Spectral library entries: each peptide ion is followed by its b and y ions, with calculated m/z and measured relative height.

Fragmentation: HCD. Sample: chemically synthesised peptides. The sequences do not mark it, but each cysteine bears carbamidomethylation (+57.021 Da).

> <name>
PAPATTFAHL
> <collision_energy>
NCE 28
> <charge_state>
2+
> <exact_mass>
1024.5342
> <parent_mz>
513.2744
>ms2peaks
132.102,1 = y1
169.097,34 = b2
266.150,1 = b3
269.161,7 = y2
337.187,2 = b4
340.198,2 = y3
429.229,100 = y8^2
438.235,1 = b5
447.727,3 = b9^2
464.748,6 = y9^2
487.266,2 = y4
588.314,4 = y5
689.362,14 = y6
757.388,1 = b8
760.399,9 = y7
857.452,47 = y8
928.489,5 = y9

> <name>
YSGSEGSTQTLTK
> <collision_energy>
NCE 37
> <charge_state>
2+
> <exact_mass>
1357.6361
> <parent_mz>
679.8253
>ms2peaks
147.113,44 = y1
248.160,98 = y2
251.103,66 = b2
308.124,9 = b3
361.245,40 = y3
395.156,7 = b4
462.292,57 = y4
590.351,16 = y5
691.398,23 = y6
778.430,24 = y7
835.452,100 = y8
964.495,40 = y9
1051.527,19 = y10
1108.548,46 = y11
1195.580,34 = y12

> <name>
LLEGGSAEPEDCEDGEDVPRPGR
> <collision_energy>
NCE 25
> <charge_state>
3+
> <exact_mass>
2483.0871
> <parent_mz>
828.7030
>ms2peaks
175.119,1 = y1
227.175,49 = b2
291.677,3 = y5^2
329.193,3 = y3
341.211,4 = y6^2
356.218,11 = b3
413.239,2 = b4
491.757,4 = y9^2
549.270,2 = y10^2
557.293,3 = b6
582.347,2 = y5
628.330,3 = b7
681.415,8 = y6
693.807,10 = y12^2
751.320,5 = y13^2
757.373,7 = b8
815.842,2 = y14^2
864.368,100 = y15^2
928.889,20 = y16^2
964.408,22 = y17^2
982.506,9 = y9
1007.924,14 = y18^2
1036.435,16 = y19^2
1064.945,54 = y20^2
1129.467,79 = y21^2
1186.009,4 = y22^2
1386.607,2 = y12
1387.568,1 = b13

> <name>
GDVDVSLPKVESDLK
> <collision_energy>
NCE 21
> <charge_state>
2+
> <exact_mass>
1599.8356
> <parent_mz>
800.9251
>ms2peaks
147.113,13 = y1
260.197,74 = y2
387.151,25 = b4
462.256,19 = y4
486.219,29 = b5
558.319,10 = y10^2
573.251,11 = b6
591.298,4 = y5
607.853,36 = y11^2
665.367,22 = y12^2
686.336,20 = b7
690.367,4 = y6
714.901,76 = y13^2
772.414,4 = y14^2
783.388,3 = b8
915.515,100 = y8
1010.552,4 = b10
1028.599,16 = y9
1115.631,57 = y10
1139.594,10 = b11
1214.699,4 = y11
1341.653,49 = b13
1454.737,13 = b14

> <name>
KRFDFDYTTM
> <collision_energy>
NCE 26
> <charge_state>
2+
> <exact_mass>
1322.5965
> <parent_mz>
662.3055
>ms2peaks
150.058,26 = y1
251.106,100 = y2
285.203,5 = b2
352.154,15 = y3
405.201,5 = b6^2
486.732,10 = b7^2
515.217,8 = y4
537.256,44 = b8^2
547.299,14 = b4
587.780,66 = b9^2
694.367,8 = b5
809.394,50 = b6
972.457,52 = b7
1073.505,59 = b8
1174.553,17 = b9

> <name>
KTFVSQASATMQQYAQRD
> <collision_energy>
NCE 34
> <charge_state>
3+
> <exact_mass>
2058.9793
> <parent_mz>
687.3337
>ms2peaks
134.045,12 = y1
230.150,6 = b2
290.146,31 = y2
326.656,4 = y5^2
377.218,5 = b3
418.204,34 = y3
425.227,3 = b8^2
460.745,3 = b9^2
476.287,19 = b4
489.242,81 = y4
511.269,11 = b10^2
563.319,4 = b5
652.305,100 = y5
691.377,13 = b6
704.848,3 = b13^2
762.414,18 = b7
780.363,67 = y6
786.380,5 = b14^2
849.446,15 = b8
908.422,48 = y7
920.484,19 = b9
1021.531,22 = b10
1039.463,16 = y8
1140.510,6 = y9
1152.572,7 = b11

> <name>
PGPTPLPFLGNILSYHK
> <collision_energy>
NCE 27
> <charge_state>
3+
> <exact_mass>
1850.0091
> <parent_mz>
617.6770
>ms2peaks
147.113,21 = y1
155.081,10 = b2
284.172,15 = y2
353.182,42 = b4
450.235,18 = b5
466.253,27 = y8^2
522.795,27 = y9^2
534.267,47 = y4
563.319,100 = b6
644.856,74 = y11^2
647.351,89 = y5
749.924,67 = y13^2
760.435,22 = y6
800.448,14 = y14^2
807.440,87 = b8
848.975,20 = y15^2
874.478,27 = y7
877.485,43 = y16^2
920.524,19 = b9
931.500,100 = y8
1044.584,25 = y9
1091.588,32 = b11
1204.672,15 = b12

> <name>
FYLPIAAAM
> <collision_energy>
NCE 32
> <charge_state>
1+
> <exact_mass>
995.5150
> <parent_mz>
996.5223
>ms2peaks
221.095,45 = y2
311.139,100 = b2
363.170,29 = y4
521.276,40 = b4
573.307,98 = y6
686.391,30 = y7

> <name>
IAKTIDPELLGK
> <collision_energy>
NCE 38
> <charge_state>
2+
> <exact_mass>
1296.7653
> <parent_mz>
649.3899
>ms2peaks
147.113,18 = y1
185.128,16 = b2
204.134,58 = y2
313.223,9 = b3
317.218,42 = y3
414.271,19 = b4
430.302,26 = y4
434.742,2 = b8^2
493.282,1 = y9^2
527.355,4 = b5
557.329,7 = y10^2
559.345,4 = y5
592.848,1 = y11^2
642.382,9 = b6
656.398,100 = y6
739.435,1 = b7
771.425,17 = y7
868.477,9 = b8
884.509,14 = y8
981.562,4 = b9
985.556,24 = y9
1113.651,5 = y10
1184.688,2 = y11

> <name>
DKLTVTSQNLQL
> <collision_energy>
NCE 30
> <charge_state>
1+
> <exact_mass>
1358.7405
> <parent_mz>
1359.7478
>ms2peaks
244.129,13 = b2
260.160,16 = y2
357.213,17 = b3
458.261,38 = b4
557.329,70 = b5
615.346,13 = y5
658.377,54 = b6
745.409,29 = b7
803.426,18 = y7
873.468,53 = b8
902.494,14 = y8
987.511,78 = b9
1100.595,100 = b10
1228.653,72 = b11
1244.721,18 = y11

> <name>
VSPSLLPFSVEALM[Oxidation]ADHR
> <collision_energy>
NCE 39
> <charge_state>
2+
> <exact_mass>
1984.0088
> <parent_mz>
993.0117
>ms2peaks
175.119,16 = y1
187.108,5 = b2
284.160,1 = b3
312.178,100 = y2
371.193,4 = b4
427.205,2 = y3
484.277,5 = b5
597.361,2 = b6
645.277,1 = y5
694.835,1 = y12^2
758.361,2 = y6
829.398,3 = y7
958.441,3 = y8
1057.510,2 = y9
1144.542,3 = y10
1291.610,1 = y11
1388.663,10 = y12

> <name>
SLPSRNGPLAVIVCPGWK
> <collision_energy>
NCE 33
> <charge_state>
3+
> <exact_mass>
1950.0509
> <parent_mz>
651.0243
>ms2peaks
147.113,18 = y1
201.123,33 = b2
244.137,2 = y4^2
333.192,9 = y2
390.214,4 = y3
487.266,87 = y4
497.277,3 = b10^2
546.812,2 = b11^2
647.297,44 = y5
712.374,3 = b7
746.365,60 = y6
827.448,8 = y15^2
859.449,57 = y7
875.975,100 = y16^2
922.510,4 = b9
958.518,21 = y8
993.548,21 = b10
1029.555,10 = y9
1092.616,12 = b11

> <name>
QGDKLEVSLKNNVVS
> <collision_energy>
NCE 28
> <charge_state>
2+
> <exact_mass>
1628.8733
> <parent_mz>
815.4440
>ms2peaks
429.209,31 = b4
660.367,23 = y6
663.854,28 = b12^2
671.336,19 = b6
713.388,80 = b13^2
762.923,100 = b14^2
770.404,52 = b7
860.484,31 = y8
959.552,23 = y9
970.520,33 = b9
1088.595,40 = y10
1201.679,26 = y11

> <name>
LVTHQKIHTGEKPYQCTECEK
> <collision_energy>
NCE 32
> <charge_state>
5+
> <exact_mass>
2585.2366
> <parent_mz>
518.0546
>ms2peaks
147.113,88 = y1
213.160,47 = b2
436.186,100 = y3
565.229,63 = y4
622.841,54 = b11^2
666.276,62 = y5
712.666,46 = y17^3
815.348,52 = y13^2